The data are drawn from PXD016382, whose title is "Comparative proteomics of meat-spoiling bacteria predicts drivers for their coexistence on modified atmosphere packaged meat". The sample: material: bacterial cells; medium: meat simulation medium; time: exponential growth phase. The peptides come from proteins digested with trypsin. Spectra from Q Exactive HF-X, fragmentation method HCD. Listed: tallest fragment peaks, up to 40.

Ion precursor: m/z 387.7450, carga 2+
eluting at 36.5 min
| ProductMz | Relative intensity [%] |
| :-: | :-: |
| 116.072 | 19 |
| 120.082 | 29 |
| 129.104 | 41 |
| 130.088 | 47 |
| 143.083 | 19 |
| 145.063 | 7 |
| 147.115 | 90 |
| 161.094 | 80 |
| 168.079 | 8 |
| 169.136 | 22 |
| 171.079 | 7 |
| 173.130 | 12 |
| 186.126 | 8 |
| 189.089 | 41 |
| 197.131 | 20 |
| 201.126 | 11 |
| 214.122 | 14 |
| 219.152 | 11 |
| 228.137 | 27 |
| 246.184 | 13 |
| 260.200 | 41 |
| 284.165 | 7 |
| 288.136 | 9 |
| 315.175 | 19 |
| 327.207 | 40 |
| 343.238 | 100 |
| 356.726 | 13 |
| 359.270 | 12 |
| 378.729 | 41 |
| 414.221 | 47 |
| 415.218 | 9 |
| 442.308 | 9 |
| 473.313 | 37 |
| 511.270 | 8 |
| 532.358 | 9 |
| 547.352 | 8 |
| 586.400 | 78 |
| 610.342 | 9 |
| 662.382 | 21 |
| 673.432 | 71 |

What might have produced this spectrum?
  TSLNVIK - 0.99

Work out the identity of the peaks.
147.115 = y1; 161.094 = a2; 586.400 = y5; 673.432 = y6; 130.088 = y1-NH3; 189.089 = b2; 129.104 = y1-H2O; 260.200 = y2; 327.207 = int. LNV; 473.313 = y4; 228.137 = int. LN; 214.122 = int. NV; 173.130 = int. SL-CO; 359.270 = y3; 201.126 = int. SL; 186.126 = int. NV-CO; 284.165 = b3-H2O; 171.079 = b2-H2O

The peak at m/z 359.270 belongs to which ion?
m/z 359.270 is due to y3, that is, the last 3 residues (VIK), charge 1+.

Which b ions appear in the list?
b2.